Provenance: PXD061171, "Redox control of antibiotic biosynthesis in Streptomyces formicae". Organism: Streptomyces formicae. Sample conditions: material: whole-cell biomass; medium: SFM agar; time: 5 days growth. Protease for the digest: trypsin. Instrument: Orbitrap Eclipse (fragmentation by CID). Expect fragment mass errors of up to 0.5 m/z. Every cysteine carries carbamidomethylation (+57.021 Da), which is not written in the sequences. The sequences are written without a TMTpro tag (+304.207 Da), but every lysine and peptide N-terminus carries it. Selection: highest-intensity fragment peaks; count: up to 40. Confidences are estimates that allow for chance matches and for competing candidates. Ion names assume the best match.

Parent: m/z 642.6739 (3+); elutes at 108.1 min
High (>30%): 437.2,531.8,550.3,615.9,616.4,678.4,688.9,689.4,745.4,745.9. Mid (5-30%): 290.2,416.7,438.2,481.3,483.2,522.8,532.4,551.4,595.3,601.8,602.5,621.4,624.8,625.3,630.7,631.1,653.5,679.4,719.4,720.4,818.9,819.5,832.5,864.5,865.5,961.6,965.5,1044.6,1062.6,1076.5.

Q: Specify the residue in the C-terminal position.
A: The residue is arginine (R).

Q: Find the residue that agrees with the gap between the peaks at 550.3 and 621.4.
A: Measured gap 71.1 versus residue mass 71.0: a match to alanine (A).

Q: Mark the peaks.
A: y2 +DR (290.2), y3 +F (437.2), y4 +L (550.3), y5 +A (621.4), y6 +G (678.4), y7 +W (864.5), y8 +T (965.5), y8++ (483.2), b3 +VWE (719.4), b4 +L (832.5), b4++ (416.7), b5 +E (961.6), b5++ (481.3), b6 +T (1062.6), b6++ (531.8), b7++ +W (624.8), b8++ +G (653.5), b9++ +A (688.9), b10++ +L (745.4), b11++ +F (818.9), y9-H2O (1076.5), y10-H2O++ (595.3), b6-H2O (1044.6), b6-H2O++ (522.8), b7-H2O++ (615.9), y3 M+1 (438.2), y4 M+1 (551.4), y6 M+1 (679.4), b3 M+1 (720.4), y7 M+1 (865.5)

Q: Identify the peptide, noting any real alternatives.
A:
* VWELETWGALFDR (firm, 99%)